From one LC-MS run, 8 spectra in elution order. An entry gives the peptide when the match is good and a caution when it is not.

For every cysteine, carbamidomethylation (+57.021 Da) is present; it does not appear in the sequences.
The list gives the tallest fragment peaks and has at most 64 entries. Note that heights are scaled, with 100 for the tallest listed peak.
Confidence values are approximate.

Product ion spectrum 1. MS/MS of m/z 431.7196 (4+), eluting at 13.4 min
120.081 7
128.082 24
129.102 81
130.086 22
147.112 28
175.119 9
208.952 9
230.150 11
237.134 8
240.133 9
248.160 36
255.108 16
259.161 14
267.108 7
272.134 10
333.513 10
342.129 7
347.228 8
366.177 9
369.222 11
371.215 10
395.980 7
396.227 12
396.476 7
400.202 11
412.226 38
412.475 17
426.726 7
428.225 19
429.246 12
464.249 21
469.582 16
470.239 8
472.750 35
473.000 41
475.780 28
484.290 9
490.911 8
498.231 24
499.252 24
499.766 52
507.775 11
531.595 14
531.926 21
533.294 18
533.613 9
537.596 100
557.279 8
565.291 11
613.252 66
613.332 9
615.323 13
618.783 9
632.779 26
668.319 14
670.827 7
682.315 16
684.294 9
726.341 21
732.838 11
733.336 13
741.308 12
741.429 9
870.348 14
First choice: IDRPEDAGEKEHVTK
Estimated confidence: almost certain, 99%
Peak identities: 129.10: y1-H2O; 130.09: y1-NH3; 147.11: y1; 230.15: y2-H2O; 248.16: y2; 333.51: y9(3+); 342.13: internal-PED; 347.23: y3; 366.18: internal-EHV; 371.22: y6(2+); 464.25: y8(2+); 484.29: y4; 498.23: internal-DRPE; 499.25: y13(3+); 499.77: y9(2+); 537.60: y14(3+); 557.28: y10(2+); 613.33: y5; 726.34: b6; 741.43: y6

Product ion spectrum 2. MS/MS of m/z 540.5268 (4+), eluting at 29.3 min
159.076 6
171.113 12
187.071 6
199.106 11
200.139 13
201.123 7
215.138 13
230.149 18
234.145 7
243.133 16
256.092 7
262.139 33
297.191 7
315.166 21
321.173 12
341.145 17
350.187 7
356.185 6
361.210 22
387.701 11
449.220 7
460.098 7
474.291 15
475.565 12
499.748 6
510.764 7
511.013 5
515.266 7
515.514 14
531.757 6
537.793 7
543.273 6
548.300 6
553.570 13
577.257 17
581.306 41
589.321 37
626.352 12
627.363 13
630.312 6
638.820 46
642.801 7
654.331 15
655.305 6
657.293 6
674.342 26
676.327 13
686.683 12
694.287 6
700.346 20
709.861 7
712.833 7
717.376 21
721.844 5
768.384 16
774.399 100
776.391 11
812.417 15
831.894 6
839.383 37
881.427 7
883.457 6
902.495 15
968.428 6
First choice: TPAKVEDAADSATKPENLSSK
Estimated confidence: almost certain, 99%
Peak identities: 159.08: internal-SA; 171.11: a2; 187.07: internal-DA; 199.11: b2; 200.14: internal-AK; 201.12: internal-LS; 230.15: internal-TK; 234.15: y2; 297.19: internal-PAK; 315.17: internal-NLS; 321.17: y3; 341.15: internal-PEN; 387.70: y7(2+); 499.75: b10(2+); 515.27: y20(4+); 515.51: y20(4+) isotope; 537.79: y10(2+); 548.30: y5; 581.31: y11(2+); 626.35: b6; 630.31: y12-NH3(2+); 638.82: y12(2+); 654.33: y19(3+); 674.34: y13(2+); 686.68: y20(3+); 709.86: y14(2+); 774.40: y7; 812.42: b8; 831.89: y16(2+); 881.43: y17(2+); 883.46: b9; 902.50: y8

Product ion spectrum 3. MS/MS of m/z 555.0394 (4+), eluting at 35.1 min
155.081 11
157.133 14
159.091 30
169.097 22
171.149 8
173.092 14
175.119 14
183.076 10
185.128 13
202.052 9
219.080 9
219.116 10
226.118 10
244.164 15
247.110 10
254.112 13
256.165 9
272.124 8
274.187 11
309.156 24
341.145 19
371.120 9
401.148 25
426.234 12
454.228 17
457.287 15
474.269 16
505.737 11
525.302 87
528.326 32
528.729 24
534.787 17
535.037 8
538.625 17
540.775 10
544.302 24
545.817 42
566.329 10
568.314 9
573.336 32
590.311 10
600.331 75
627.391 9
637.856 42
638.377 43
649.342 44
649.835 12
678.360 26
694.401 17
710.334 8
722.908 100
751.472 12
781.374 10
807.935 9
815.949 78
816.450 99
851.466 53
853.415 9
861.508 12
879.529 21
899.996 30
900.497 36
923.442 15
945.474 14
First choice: EAAM[+15.9949]PAWGLEQRPHVAGKPR
Estimated confidence: almost certain, 99%
Peak identities: 159.09: imm W; 169.10: internal-PA; 173.09: a2; 175.12: y1; 183.08: b2-H2O; 219.08: internal-AM[+15.9949]; 254.11: b3-H2O; 272.12: b3; 401.15: b4-H2O; 457.29: y4; 528.33: y5; 544.30: y14(3+); 573.34: y10(2+); 600.33: y16(3+); 627.39: y6; 637.86: y11(2+); 649.34: y17(3+); 694.40: y12(2+); 722.91: y13(2+); 815.95: y14(2+); 816.45: y14(2+) isotope; 851.47: y15(2+); 861.51: y8; 900.00: y16(2+); 900.50: y16(2+) isotope

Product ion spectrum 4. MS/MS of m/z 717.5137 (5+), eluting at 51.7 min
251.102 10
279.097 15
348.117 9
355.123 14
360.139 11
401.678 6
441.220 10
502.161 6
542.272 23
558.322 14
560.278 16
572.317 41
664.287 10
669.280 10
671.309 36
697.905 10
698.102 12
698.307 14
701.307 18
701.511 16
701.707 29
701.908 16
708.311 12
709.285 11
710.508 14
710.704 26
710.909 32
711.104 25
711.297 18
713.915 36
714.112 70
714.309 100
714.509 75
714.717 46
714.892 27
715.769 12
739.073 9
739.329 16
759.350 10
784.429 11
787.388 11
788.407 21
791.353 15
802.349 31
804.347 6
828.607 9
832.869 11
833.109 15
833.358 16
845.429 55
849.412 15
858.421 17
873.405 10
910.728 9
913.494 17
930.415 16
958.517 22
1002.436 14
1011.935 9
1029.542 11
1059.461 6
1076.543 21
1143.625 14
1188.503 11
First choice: QQDM[+15.9949]ISHDELMVHEETVKNDEEQMETHER
Estimated confidence: more likely than not, 75%
Runners-up: QQDMISHDELM[+15.9949]VHEETVKNDEEQMETHER - less likely, 15%
Peak identities (first sequence): 355.12: b3-NH3; 360.14: internal-EET; 401.68: y6(2+); 441.22: y3; 502.16: b4-NH3; 542.27: y4; 671.31: y5; 709.29: y11(2+); 713.92: precursor-H2O(5+); 714.11: precursor-NH3(5+); 714.31: y17(3+); 802.35: y6; 873.41: y14(2+); 930.42: y7; 1002.44: y16(2+); 1059.46: y8; 1188.50: y9

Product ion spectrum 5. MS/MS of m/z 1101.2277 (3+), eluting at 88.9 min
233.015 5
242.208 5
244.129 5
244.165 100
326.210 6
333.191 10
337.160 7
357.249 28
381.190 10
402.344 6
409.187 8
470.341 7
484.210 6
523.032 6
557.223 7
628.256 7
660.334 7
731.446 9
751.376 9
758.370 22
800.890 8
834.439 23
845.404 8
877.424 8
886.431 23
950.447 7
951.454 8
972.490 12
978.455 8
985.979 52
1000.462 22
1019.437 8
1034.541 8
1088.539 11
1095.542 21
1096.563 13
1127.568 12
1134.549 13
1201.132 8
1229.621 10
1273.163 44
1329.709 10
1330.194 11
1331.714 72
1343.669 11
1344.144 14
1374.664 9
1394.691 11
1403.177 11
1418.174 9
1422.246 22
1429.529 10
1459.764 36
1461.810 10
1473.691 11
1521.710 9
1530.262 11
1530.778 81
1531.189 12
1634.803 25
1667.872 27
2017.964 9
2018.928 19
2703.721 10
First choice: DKSENALSGGQSSLFIHAGAPTVSSENFILPK
Estimated confidence: highly likely, 90%
Peak identities: 244.13: b2; 244.17: y2; 337.16: internal-HAGA; 357.25: y3; 470.34: y4; 557.22: b5-NH3; 628.26: b6-NH3; 731.45: y6; 758.37: b7; 834.44: y16(2+); 845.40: b8; 877.42: b17-H2O(2+); 886.43: b17(2+); 950.45: b19(2+); 985.98: b20(2+); 1034.54: y9; 1095.54: precursor-NH3(3+); 1134.55: b23(2+); 1331.71: y12; 1374.66: b14; 1459.76: y14; 1521.71: b15; 1634.80: b16; 1667.87: y16

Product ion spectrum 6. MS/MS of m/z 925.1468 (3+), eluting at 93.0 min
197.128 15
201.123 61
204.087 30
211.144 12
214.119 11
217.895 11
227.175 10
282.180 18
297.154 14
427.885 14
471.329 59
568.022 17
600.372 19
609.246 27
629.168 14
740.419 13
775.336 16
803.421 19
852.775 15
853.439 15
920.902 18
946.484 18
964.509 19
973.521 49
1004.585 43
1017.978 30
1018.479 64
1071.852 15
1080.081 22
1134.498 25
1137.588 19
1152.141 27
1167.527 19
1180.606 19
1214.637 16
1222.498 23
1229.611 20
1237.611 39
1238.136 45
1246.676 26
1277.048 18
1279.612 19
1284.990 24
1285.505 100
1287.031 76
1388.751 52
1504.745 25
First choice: ISVNSNNVQ[+0.9840]SLLDAANQYQIEPVKK
Estimated confidence: more likely than not, 70%
Runners-up: ISVNSNN[+0.9840]VQSLLDAANQYQIEPVKK - less likely, 15%; ISVNSN[+0.9840]NVQSLLDAANQYQIEPVKK - less likely, 5%
Peak identities (first sequence): 201.12: b2; 282.18: b3-H2O; 471.33: y4; 600.37: y5; 964.51: y17-H2O(2+); 973.52: y17(2+); 1004.59: y8; 1080.08: y19(2+); 1180.61: y21(2+); 1237.61: y22(2+); 1246.68: y10; 1388.75: y12

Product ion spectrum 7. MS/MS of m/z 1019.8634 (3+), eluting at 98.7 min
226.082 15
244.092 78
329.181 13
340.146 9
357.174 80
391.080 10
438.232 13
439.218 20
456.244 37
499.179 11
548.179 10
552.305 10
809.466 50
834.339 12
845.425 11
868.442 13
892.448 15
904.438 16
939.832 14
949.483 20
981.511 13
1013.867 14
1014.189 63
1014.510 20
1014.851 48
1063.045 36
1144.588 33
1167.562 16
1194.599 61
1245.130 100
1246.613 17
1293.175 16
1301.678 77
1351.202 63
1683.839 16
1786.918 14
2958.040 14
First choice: QDIVLTTYNILTHDYGTKGDSPLHSIR
Estimated confidence: highly likely, 90%
Peak identities: 226.08: b2-H2O; 244.09: b2; 329.18: a3; 340.15: b3-NH3; 357.17: b3; 438.23: b4-H2O; 439.22: b4-NH3; 456.24: b4; 552.31: b5-NH3; 809.47: y7; 892.45: y16(2+); 981.51: y9; 1013.87: precursor-H2O(3+); 1014.19: precursor-NH3(3+); 1144.59: b10-NH3; 1194.60: y21(2+); 1245.13: y22(2+); 1293.18: y23-NH3(2+); 1301.68: y23(2+); 1351.20: y24(2+)

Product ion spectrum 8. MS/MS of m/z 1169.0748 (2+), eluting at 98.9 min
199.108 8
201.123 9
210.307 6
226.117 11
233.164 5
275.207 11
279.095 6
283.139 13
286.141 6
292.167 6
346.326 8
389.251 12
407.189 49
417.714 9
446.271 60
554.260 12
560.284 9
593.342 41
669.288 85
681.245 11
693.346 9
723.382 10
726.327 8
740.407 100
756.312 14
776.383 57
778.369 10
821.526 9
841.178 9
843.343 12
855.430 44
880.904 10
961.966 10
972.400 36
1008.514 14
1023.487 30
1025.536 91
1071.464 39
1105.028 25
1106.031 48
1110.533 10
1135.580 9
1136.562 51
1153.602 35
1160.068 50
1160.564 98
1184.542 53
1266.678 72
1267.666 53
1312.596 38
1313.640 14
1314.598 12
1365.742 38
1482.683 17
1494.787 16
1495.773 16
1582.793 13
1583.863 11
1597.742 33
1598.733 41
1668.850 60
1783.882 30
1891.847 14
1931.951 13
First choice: KYDFDSSEVLQGLDFFGNKK
Estimated confidence: almost certain, 99%
Peak identities: 275.21: y2; 279.10: internal-YD; 286.14: internal-GLD; 292.17: b2; 389.25: y3; 407.19: b3; 446.27: y4; 554.26: b4; 593.34: y5; 669.29: b5; 723.38: y6-NH3; 740.41: y6; 756.31: b6; 843.34: b7; 855.43: y7; 972.40: b8; 1008.51: y9-NH3; 1023.49: y18(2+); 1025.54: y9; 1071.46: b9; 1105.03: y19(2+); 1135.58: y10-H2O; 1136.56: y10-NH3; 1153.60: y10; 1160.07: precursor-H2O(2+); 1160.56: precursor-NH3(2+); 1184.54: b10; 1266.68: y11; 1312.60: b11; 1365.74: y12; 1482.68: b13; 1494.79: y13; 1597.74: b14; 1598.73: b14 isotope; 1668.85: y15; 1783.88: y16; 1891.85: b16

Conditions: The specimen is from Homo sapiens. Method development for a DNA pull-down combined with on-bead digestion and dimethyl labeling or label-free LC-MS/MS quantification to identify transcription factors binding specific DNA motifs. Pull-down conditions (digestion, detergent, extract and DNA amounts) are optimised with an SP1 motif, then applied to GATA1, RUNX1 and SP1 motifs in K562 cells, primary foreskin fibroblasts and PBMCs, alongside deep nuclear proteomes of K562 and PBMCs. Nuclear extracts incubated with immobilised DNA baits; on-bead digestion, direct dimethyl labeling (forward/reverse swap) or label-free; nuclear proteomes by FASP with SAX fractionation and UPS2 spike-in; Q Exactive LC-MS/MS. Sample details: method: label-free. Digested with trypsin. Spectra were acquired by HCD fragmentation.